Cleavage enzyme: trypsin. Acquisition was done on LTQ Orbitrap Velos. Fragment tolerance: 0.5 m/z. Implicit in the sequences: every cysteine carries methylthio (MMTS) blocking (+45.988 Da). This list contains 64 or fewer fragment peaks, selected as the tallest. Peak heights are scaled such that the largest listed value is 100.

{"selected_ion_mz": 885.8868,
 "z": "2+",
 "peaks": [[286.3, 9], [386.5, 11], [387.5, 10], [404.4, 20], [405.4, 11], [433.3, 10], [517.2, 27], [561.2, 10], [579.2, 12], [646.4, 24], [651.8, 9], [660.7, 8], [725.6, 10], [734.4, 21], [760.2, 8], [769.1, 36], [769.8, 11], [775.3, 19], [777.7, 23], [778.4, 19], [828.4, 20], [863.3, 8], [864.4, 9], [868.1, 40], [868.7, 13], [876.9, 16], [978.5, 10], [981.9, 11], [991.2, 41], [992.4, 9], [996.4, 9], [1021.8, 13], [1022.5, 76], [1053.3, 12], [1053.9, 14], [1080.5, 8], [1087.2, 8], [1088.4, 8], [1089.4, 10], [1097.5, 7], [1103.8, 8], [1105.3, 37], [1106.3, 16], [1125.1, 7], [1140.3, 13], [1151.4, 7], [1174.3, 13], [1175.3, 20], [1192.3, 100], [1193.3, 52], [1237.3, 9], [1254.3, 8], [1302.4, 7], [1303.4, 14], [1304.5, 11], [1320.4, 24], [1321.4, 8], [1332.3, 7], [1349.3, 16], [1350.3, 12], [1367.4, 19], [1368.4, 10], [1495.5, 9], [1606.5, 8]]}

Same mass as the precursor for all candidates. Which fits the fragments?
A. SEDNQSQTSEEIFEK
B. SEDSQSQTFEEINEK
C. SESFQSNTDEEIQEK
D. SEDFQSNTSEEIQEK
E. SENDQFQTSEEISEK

Answer C: SESFQSNTDEEIQEK. Compare the matched b and y ions: 3 for A, 3 for B, 17 for C, 10 for D and 3 for E.

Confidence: 0.99
Fragment assignments:
mz,ion
517.2,y_4
561.2,b_5-H2O
579.2,b_5
646.4,y_5
660.7,y_11^2+
734.4,y_12^2+
769.1,y_13-H2O^2+
775.3,y_6
777.7,y_13^2+
863.3,b_8-H2O
876.9,prec-H2O^2+
991.2,y_8
992.4,y_8 isotope
996.4,b_9
1087.2,y_9-H2O
1088.4,y_9-NH3
1097.5,a_10
1105.3,y_9
1106.3,y_9 isotope
1125.1,b_10
1174.3,y_10-H2O
1175.3,y_10-NH3
1192.3,y_10
1193.3,y_10 isotope
1237.3,b_11-NH3
1254.3,b_11
1302.4,y_11-H2O
1303.4,y_11-NH3
1304.5,y_11-NH3 isotope
1320.4,y_11
1321.4,y_11 isotope
1349.3,b_12-H2O
1350.3,b_12-H2O isotope
1367.4,b_12
1368.4,b_12 isotope
1495.5,b_13
1606.5,b_14-H2O